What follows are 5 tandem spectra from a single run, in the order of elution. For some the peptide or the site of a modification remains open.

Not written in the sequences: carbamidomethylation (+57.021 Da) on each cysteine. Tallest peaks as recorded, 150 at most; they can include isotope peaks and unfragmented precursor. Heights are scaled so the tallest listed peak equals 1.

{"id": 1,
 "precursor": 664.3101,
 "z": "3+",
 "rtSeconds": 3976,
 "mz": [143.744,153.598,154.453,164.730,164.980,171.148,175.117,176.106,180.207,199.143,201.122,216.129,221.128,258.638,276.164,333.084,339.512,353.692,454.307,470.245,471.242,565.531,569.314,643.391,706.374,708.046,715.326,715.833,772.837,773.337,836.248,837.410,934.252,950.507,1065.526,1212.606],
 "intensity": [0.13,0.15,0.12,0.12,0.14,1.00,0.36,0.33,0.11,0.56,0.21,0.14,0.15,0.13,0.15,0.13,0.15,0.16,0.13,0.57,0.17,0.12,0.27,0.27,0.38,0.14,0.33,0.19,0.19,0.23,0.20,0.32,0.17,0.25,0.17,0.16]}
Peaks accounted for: 175.12 -> y1 +R | 276.16 -> y2 +T | 470.25 -> y4 +GH | 569.31 -> y5 +V | 706.37 -> y6 +H | 353.69 -> y6^2+ | 837.41 -> y7 +M | 950.51 -> y8 +L | 1065.53 -> y9 +D | 1212.61 -> y10 +F | 715.33 -> y12^2+ +GC | 772.84 -> y13^2+ +N[Deamidated] | 199.14 -> b2 +VV | 171.15 -> a2 | 333.08 -> N[Deamidated]GC internal | 715.83 -> y12^2+ 13C | 773.34 -> y13^2+ 13C
Peptide call: VVFTN[Deamidated]GCFDLMHVGHTR, probable

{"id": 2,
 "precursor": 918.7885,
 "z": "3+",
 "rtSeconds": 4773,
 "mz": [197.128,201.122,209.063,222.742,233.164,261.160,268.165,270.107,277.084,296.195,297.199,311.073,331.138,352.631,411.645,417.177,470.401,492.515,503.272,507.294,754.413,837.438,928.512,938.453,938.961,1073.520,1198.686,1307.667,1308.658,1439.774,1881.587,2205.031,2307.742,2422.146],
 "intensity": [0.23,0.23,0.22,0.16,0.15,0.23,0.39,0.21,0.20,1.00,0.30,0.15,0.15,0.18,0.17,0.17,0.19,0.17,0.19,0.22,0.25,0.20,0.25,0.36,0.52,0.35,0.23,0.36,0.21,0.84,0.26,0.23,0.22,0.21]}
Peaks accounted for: 507.29 -> y4 | 837.44 -> y7 +ACV | 1307.67 -> y11 | 938.45 -> y16^2+ | 201.12 -> b2 +VT | 2422.15 -> y21-NH3 | 296.20 -> b3-H2O | 270.11 -> GPD internal | 417.18 -> FGPD internal | 297.20 -> b3-H2O 13C | 938.96 -> y16^2+ 13C
Peptide call: VTLFFGPDPVDEQPHHVACVFNVK at M+2, uncertain

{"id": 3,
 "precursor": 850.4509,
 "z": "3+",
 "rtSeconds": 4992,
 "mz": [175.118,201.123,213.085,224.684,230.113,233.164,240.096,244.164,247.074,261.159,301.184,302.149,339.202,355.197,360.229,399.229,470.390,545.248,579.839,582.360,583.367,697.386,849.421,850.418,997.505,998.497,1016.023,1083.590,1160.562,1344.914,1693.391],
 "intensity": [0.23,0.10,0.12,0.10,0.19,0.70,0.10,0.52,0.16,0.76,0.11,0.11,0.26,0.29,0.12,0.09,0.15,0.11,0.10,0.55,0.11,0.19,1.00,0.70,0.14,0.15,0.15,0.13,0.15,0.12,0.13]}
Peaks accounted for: 244.16 -> y2 +PK | 582.36 -> y5 +PLQ | 697.39 -> y6 +D | 997.51 -> y9 +DNA | 1160.56 -> y10 +Y | 261.16 -> b2 +LF | 360.23 -> b3 +V | 355.20 -> y3-NH3 | 233.16 -> a2 | 201.12 -> VT internal | 213.09 -> DP internal | 301.18 -> TAK internal | 302.15 -> PGF internal | 339.20 -> PLQ internal | 583.37 -> y5 13C
Peptide call: LFVTTAKPGFVNLYDNADPLQPK at M+1, probable

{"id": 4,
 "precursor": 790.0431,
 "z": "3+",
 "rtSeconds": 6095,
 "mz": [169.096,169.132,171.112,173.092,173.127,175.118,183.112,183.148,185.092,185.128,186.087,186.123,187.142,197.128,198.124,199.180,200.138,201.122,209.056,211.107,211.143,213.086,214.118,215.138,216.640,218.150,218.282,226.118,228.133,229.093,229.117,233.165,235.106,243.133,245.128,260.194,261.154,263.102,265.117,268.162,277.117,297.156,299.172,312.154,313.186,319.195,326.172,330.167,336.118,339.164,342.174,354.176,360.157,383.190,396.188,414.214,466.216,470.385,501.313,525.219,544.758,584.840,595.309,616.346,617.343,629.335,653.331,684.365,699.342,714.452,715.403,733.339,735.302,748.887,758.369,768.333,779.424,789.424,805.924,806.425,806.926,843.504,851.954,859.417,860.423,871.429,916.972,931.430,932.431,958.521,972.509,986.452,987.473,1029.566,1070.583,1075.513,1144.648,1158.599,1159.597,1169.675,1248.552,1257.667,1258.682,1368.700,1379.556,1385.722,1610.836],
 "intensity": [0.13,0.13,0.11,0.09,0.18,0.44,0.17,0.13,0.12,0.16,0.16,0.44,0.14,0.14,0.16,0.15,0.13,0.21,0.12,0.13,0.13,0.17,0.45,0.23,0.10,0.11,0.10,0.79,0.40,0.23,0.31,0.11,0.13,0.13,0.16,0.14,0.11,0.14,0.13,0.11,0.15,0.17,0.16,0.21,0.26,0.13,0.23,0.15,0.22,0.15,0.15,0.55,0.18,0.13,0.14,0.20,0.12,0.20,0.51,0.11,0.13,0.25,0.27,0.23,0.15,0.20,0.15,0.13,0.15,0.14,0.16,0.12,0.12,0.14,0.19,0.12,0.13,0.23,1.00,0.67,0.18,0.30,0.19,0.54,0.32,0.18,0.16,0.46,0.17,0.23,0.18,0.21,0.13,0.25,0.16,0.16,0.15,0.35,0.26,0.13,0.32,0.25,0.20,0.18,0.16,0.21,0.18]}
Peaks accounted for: 218.15 -> y2 +AK | 319.20 -> y3 +T | 595.31 -> y5 +FE | 758.37 -> y6 +Y | 859.42 -> y7 +T | 972.51 -> y8 +I | 414.21 -> b3 +LYH | 243.13 -> b4^2+ +A | 871.43 -> b8 | 986.45 -> b9 +D | 1248.55 -> b11 +FD | 200.14 -> y2-H2O | 201.12 -> y2-NH3 | 860.42 -> y7 13C
Peptide call: LYHATGLDDFDFITYFETAK at M+1, probable

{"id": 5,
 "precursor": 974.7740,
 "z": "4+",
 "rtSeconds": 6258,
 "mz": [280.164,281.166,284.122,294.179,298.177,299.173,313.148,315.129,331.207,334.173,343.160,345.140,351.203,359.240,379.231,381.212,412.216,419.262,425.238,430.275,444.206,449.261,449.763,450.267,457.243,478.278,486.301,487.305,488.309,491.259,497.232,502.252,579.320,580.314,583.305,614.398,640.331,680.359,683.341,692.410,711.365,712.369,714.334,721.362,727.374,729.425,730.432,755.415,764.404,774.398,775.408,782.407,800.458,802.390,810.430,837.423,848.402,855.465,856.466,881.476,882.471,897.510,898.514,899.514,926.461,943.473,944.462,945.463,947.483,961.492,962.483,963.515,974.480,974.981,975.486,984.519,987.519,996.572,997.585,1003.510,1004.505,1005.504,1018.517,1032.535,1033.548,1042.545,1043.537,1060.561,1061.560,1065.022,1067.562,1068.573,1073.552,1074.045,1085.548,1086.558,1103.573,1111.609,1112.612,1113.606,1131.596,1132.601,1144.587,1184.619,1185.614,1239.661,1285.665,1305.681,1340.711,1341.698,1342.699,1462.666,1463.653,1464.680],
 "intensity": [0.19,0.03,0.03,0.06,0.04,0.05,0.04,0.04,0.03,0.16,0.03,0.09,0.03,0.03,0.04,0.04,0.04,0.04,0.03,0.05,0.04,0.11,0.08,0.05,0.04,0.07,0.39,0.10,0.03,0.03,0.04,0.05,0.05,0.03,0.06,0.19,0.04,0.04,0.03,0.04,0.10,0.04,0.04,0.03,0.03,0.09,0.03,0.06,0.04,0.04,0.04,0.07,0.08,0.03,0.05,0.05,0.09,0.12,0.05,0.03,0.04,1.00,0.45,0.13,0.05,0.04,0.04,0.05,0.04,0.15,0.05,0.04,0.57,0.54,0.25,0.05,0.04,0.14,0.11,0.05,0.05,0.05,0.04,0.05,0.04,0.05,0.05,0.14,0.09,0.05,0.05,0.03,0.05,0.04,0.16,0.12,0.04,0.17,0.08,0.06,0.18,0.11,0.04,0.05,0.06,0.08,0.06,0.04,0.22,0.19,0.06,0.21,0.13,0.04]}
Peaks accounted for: 359.24 -> y3 +IAR | 430.28 -> y4 +A | 614.40 -> y6 +AL | 729.43 -> y7 +D | 800.46 -> y8 +A | 897.51 -> y9 +P | 449.26 -> y9^2+ | 996.57 -> y10 +V | 1111.61 -> y11 +D | 1239.66 -> y12 +Q | 1340.71 -> y13 +T | 848.40 -> b8 | 961.49 -> b9 +L | 1060.56 -> b10 +V | 1131.60 -> b11 +A | 943.47 -> b9-H2O | 944.46 -> b9-NH3 | 1042.55 -> b10-H2O | 1043.54 -> b10-NH3 | 280.16 -> PVT-H2O internal | 284.12 -> PAD internal | 298.18 -> PVT internal | 315.13 -> GEGA internal | 343.16 -> QDV internal | 345.14 -> DTQ internal | 444.21 -> VTQD internal | 583.31 -> PVTVGE internal | 281.17 -> PVT-H2O internal 13C | 449.76 -> y9^2+ 13C | 450.27 -> y9^2+ 13C2 | 730.43 -> y7 13C | 898.51 -> y9 13C | 899.51 -> y9 13C2 | 945.46 -> b9-NH3 13C | 1061.56 -> b10 13C | 1112.61 -> y11 13C | 1113.61 -> y11 13C2 | 1132.60 -> b11 13C
Peptide call: VFLGSDTQLVAPVTVGEGAVIAAGTTVTQDVPADALAIAR at M+2, probable

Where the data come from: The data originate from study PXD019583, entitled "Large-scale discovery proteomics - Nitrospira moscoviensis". The origin of the sample is Nitrospira moscoviensis. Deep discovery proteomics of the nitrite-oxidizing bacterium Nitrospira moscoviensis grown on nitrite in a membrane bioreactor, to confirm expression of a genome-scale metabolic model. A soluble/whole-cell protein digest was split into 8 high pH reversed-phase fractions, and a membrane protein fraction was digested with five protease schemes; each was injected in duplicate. Recorded for this sample: run type: fraction series; strain: M-1; genome: NZ_CP011801.1; material: cells; medium: NOB mineral salts medium with nitrite; setting: membrane bioreactor, steady state; extract: soluble protein fraction, high pH reversed-phase fractionated; fraction: high pH fraction 7. Digestion enzyme: trypsin. Note that the instrument was Q Exactive.